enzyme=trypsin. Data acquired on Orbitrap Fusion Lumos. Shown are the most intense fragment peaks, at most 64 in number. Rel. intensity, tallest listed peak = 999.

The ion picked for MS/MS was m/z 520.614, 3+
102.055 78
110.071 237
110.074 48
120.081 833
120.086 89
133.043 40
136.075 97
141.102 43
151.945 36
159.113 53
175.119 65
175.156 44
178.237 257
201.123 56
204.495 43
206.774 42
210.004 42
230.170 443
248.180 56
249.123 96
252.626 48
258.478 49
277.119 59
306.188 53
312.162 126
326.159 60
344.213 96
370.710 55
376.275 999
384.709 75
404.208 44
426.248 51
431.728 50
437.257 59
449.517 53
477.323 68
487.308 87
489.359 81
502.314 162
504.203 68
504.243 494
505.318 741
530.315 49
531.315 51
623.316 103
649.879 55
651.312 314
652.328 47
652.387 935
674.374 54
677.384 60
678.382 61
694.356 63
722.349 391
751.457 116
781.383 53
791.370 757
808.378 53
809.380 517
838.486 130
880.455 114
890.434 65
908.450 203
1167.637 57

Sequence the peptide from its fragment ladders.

The uncharged mass of the precursor at m/z 520.614 (3+) is 1558.820 Da.

Series: y; read from: C-terminus; start: water plus a proton (19.018):
y1 376.275: +357.257 = K(+229.16)
y2 505.318: +129.043 = E
y3 652.387: +147.069 = F
y4 751.457: +99.070 = V
y5 838.486: +87.029 = S
What remains between the final y ion and the whole peptide (MH+)? 721.34 = an unresolved gap

Take a proton (1.007) as the start and read the b series from the N-terminus:
b1 344.213: +343.206 = N with the terminal +229.16
b2 504.243: +160.030 = C(+57.02)
b3 651.312: +147.069 = F
b4 722.349: +71.037 = A
b5 809.380: +87.031 = S
b6 908.450: +99.070 = V
Step from the last b ion to MH+ less water: 633.37 = an unresolved gap

The peptide comes out as [+229.1629]-NC[+57.0215]FASVFEK[+229.1629], calculated mass 1558.822 Da.

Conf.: high
What each peak is: y1 376.275, y2 505.318, y3 652.387, y4 751.457, y5 838.486, b1 344.213, b2 504.243, b3 651.312, b4 722.349, b5 809.380, b6 908.450, y2-H2O 487.308, b5-H2O 791.370, b6-H2O 890.434, a3 623.316, a4 694.356, a5 781.383, a6 880.455, int. FE-CO 249.123, int. FE 277.119, immonium E 102.055, immonium F 120.081, immonium C(cam) 133.043, cleaved tag 230.170